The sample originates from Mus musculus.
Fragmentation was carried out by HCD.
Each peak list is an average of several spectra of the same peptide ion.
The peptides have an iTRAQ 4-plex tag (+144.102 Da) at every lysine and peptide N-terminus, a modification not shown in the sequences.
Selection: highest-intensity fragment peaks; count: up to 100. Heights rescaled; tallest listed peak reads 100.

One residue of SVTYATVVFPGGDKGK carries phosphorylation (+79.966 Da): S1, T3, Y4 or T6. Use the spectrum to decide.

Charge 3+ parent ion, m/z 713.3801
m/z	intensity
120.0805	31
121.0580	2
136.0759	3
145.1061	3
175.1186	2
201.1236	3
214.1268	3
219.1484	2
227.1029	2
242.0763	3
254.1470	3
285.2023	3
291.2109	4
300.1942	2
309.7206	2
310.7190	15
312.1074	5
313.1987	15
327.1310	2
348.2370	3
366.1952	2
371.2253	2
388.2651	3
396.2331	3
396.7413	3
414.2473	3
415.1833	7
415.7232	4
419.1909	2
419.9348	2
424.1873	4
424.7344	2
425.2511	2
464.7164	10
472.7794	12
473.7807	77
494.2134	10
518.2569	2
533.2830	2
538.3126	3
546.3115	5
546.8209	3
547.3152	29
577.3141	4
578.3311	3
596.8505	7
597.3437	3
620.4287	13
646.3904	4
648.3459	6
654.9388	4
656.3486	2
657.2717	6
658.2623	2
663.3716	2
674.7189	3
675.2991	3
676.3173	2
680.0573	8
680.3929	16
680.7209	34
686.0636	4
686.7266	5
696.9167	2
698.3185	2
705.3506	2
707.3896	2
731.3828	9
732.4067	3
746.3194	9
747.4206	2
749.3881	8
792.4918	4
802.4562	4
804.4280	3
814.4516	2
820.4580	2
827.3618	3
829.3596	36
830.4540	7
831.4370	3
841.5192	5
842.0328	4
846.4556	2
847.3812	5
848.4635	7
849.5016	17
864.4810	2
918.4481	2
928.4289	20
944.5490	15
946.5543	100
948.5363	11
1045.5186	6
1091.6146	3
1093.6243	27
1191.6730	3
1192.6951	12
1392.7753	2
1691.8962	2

Position of the modification: S1. Written out: S[Phospho]VTYATVVFPGGDKGK. b(1)+ at 312.1074 and y(14)++ at 864.4810 will fit S1 but will not fit T3. Judged by b(1)+ at 312.1074 and y(14)++ at 864.4810, the fit is to S1 and not to Y4. Take b(1)+ at 312.1074, y(12)++ at 732.4067 and b(5)+ at 746.3194: this evidence fits S1 and not T6.

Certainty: 0.99
Interpreted peaks:
y(1)+	291.2109
y(2)+	348.2370
y(3)+	620.4287
y(3)++	310.7190
y(5)+	792.4918
y(5)++	396.7413
y(6)+	849.5016
y(6)++	425.2511
y(7)+	946.5543
y(7)++	473.7807
y(8)+	1093.6243
y(8)++	547.3152
y(9)+	1192.6951
y(9)++	596.8505
y(10)++	646.3904
y(11)+	1392.7753
y(11)++	696.9167
y(12)++	732.4067
y(14)++	864.4810
b(1)+	312.1074
b(4)+	675.2991
b(5)+	746.3194
b(6)+	847.3812
b(8)+	1045.5186
y(8)-H2O++	538.3126
b(2)-H3PO4+	313.1987
b(3)-H3PO4+	414.2473
b(3)-H2O+	494.2134
b(4)-H3PO4+	577.3141
b(4)-H2O+	657.2717
b(5)-H3PO4+	648.3459
b(6)-H3PO4+	749.3881
b(6)-H2O+	829.3596
b(7)-H3PO4+	848.4635
b(7)-H2O+	928.4289
b(10)-H3PO4+	1191.6730
precursor-H3PO4+++	680.7209
precursor-H2O+++	707.3896
int(VT)	201.1236
int(TVV)	300.1942
int(PGGD)	327.1310
int(ATVV)	371.2253
int(PGGDKG)	656.3486
imm. F	120.0805
imm. Y	136.0759
tag ion	145.1061
y(9)++ M+1	597.3437